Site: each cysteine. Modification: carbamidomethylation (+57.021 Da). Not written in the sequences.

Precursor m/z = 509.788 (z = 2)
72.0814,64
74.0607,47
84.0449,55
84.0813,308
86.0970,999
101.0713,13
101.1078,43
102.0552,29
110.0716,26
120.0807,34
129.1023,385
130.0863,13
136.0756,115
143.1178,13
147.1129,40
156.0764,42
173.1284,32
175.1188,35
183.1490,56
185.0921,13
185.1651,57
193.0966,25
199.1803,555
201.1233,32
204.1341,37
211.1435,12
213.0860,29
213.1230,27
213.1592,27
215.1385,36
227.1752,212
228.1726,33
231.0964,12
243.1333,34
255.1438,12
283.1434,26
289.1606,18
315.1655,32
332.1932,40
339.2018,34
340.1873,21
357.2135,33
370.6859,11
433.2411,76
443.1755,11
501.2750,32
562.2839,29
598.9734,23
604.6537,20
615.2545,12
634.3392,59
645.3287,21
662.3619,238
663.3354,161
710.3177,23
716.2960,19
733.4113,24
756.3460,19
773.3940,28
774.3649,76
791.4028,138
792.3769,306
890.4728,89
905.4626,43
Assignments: immonium V at 72.0814, immonium E-H2O at 84.0449, immonium K-NH3 at 84.0813, immonium L/I at 86.0970, a1 at 101.1078, immonium E at 102.0552, immonium Y at 136.0756, y1 at 175.1188, b2-NH3 at 211.1435, b2 at 228.1726, y2 at 289.1606, b3-H2O at 339.2018, b3-NH3 at 340.1873, b3 at 357.2135, precursor-NH3++ at 501.2750, y5-NH3 at 645.3287, y5 at 662.3619, y6-H2O at 773.3940, y6 at 791.4028, y7 at 890.4728
Interpretation: KVEPYLNR
Probability: 99%
Mods: none
Theoretical neutral mass: 1017.5607 Da
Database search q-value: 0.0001
Species: Giardia intestinalis
Neutral mass: 1017.561 Da
Residues the ladder does not order: P4-L6

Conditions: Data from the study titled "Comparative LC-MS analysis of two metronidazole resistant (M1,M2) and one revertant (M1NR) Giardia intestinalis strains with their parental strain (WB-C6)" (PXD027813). The sample is from Giardia lamblia ATCC 50803. Sample conditions: material: trophozoite cells; medium: TYI-S-33; strain: WB-C6; genotype: parental, metronidazole sensitive. Proteins were cut into peptides with trypsin. Fragmentation: HCD; instrument: Q Exactive Plus.